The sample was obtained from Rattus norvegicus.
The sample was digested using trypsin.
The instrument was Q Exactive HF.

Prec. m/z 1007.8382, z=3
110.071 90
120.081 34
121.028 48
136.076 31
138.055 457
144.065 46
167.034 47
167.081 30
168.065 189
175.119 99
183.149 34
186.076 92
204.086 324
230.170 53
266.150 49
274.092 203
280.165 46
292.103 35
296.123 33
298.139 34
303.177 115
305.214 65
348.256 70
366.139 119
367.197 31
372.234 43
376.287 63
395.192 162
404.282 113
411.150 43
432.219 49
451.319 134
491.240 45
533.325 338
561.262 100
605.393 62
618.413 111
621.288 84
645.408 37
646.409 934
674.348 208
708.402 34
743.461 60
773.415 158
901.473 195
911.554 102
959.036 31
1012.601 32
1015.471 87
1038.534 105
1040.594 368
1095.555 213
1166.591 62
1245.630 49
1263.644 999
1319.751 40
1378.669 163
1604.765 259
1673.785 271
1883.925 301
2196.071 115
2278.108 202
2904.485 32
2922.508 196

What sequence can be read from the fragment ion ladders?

With a charge of 3+, the precursor at m/z 1007.8382 amounts to 3020.493 Da as a neutral molecule.

Start at 19.018 (water plus a proton) and follow the y series from the C-terminus:
y1 175.119: +156.101 = R
y2 303.177: +128.058 = Q
y3 432.219: +129.042 = E
y4 561.262: +129.043 = E
y5 674.348: +113.086 = L/I
y6 773.415: +99.067 = V
y7 901.473: +128.058 = Q
y8 1038.534: +137.061 = H
y9 1095.555: +57.021 = G
y10 1166.591: +71.036 = A
y11 1263.644: +97.053 = P
y12 1378.669: +115.025 = D
y14 1604.765: +226.096 = maybe E + P; order not shown
Remaining mass between the last y ion and MH+: 1416.74 = a stretch of undetermined residues

b ladder (N-terminus first), start = proton (1.007):
b1 404.282: +403.275 = V with the terminal +304.21
b2 533.325: +129.043 = E
b3 646.409: +113.084 = L/I
b4 743.461: +97.052 = P
b6 911.554: +168.093 = maybe A + P; order not shown
b7 1040.594: +129.040 = E

From b 1040.594, y 1604.765 and the neutral mass: 377.15 = a stretch of undetermined residues

Together the steps give [TMTpro]-VELP[gap 168.093]E[gap 377.15][gap 226.096]DPAGHQVLEEQR, with each open stretch written as its mass. I and L are not distinguished.

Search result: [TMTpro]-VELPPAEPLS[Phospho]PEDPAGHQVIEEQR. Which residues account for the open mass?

PA accounts for the 168.093 gap (calc. 168.090).
PLS[Phospho] accounts for the 377.15 gap (calc. 377.135).
PE accounts for the 226.096 gap (calc. 226.095).
Its calculated mass is 3020.482 Da, and the precursor gives 3020.493.

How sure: 99%
Interpreted peaks: y_1 175.119 | y_2 303.177 | y_3 432.219 | y_4 561.262 | y_5 674.348 | y_6 773.415 | y_7 901.473 | y_8 1038.534 | y_9 1095.555 | y_10 1166.591 | y_11 1263.644 | y_12 1378.669 | y_14 1604.765 | b_1 404.282 | b_2 533.325 | b_3 646.409 | b_4 743.461 | b_6 911.554 | b_7 1040.594 | y_11-H2O 1245.630 | y_15-H3PO4 1673.785 | y_17-H3PO4 1883.925 | y_21-H3PO4 2278.108 | b_10-H3PO4 1319.751 | a_1 376.287 | a_3 618.413 | a_7 1012.601 | internal PPA 266.150 | internal PAE 298.139 | internal PPAE 395.192 | internal PAGHQ 491.240 | immonium H 110.071 | cleaved tag 305.214